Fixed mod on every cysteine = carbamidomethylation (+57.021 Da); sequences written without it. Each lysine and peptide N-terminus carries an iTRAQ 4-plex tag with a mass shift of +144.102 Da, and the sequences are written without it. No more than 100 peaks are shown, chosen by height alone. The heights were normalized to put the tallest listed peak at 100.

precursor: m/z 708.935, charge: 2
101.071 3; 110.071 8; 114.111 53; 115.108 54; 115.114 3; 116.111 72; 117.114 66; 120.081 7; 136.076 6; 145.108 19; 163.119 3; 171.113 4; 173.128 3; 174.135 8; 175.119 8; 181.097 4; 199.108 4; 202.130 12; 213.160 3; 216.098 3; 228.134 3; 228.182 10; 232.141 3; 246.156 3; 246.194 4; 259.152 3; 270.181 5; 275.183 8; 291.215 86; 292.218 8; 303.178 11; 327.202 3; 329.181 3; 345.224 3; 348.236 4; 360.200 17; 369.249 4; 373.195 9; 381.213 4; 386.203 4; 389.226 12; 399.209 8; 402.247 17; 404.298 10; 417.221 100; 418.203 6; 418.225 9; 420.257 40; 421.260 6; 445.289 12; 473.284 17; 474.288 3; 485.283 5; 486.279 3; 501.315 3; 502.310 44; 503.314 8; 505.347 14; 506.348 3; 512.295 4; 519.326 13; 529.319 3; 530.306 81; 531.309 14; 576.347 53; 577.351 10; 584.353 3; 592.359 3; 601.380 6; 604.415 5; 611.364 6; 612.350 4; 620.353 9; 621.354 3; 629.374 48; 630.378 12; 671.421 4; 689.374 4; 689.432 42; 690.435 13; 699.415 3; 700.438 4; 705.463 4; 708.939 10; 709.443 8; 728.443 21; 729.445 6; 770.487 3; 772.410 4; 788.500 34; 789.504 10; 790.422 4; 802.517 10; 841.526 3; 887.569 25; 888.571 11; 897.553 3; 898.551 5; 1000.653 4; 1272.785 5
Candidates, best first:
* GTNIVVLGVEK - 99%
Formula: C58[13C]6H113N15[15N]2O18
Monoisotopic mass: 1415.8591 Da
Backbone bonds with an ion: 10 of 10
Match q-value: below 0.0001
Precursor neutral mass: 1415.855 Da
Peak assignments: 417.221 b3, 291.215 y1, 530.306 b4, 116.111 reporter, 117.114 reporter, 115.108 reporter, 114.111 reporter, 576.347 y4, 629.374 b5, 502.310 a4, 689.432 y5, 420.257 y2, 788.500 y6, 887.569 y7, 728.443 b6, 145.108 cleaved tag, 402.247 y2-H2O, 531.309 b4 13C, 519.326 y3, 690.435 y5 13C, 630.378 b5 13C, 389.226 a3, 202.130 b1, 303.178 b2, 888.571 y7 13C, 577.351 y4 13C, 708.939 precursor++, 789.504 y6 13C, 418.225 b3 13C, 503.314 a4 13C, 292.218 y1 13C, 399.209 b3-H2O, 174.135 a1, 709.443 precursor++ 13C, 275.183 a2, 421.260 y2 13C, 601.380 a5, 729.445 b6 13C, 611.364 b5-H2O, 270.181 internal VLG, 898.551 b8, 512.295 b4-H2O, 612.350 b5-NH3, 369.249 internal VVLG, 671.421 y5-H2O, 171.113 internal LG, 1000.653 y8, 216.098 internal TN, 841.526 b7, 501.315 y3-H2O, 213.160 internal IV, 327.202 internal NIV, 228.134 internal NI, 329.181 internal TNI, 115.114 reporter, 770.487 y6-H2O

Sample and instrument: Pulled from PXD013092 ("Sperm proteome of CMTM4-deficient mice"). The sample is from Mus musculus. Sample conditions: material: sperm; itraq mix: Cmtm4 knockout and wild type. Protease: trypsin. The data come from Q Exactive.